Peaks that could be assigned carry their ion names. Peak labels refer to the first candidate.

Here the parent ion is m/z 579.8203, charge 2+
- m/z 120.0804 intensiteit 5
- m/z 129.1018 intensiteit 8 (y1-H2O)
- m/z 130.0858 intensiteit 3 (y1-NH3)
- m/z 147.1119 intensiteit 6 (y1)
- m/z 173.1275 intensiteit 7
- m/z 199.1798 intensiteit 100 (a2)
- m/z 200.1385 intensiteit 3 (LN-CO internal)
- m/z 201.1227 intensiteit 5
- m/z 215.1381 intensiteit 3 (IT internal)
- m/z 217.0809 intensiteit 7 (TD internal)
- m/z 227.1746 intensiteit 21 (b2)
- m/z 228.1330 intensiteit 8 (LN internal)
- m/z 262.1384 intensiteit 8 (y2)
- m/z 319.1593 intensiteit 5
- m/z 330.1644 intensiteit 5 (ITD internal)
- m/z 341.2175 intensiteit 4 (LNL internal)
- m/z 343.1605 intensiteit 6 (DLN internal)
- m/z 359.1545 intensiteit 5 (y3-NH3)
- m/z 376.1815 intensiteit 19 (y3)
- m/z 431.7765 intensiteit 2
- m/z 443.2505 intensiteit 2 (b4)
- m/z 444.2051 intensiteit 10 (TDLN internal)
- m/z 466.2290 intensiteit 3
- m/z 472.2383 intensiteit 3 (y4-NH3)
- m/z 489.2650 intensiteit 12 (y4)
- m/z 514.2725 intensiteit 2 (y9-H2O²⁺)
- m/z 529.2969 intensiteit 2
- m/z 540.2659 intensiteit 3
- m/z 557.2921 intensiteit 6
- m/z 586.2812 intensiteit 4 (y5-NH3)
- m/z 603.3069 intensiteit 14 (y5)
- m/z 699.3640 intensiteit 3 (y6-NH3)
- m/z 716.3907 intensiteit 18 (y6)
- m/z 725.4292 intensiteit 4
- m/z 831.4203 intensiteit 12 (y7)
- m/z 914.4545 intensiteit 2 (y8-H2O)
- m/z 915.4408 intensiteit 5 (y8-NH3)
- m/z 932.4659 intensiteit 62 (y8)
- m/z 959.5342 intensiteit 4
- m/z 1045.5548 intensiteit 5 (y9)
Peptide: LITDLNLNDK [almost certain, 99%]
Mass error: -2.7 ppm
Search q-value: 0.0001
Precursor neutral mass: 1157.626 Da
Residues whose order the peaks leave open: none

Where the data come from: Proteins were subjected to digestion with trypsin. Tandem mass spectra were obtained on Orbitrap Exploris 480 by means of HCD fragmentation.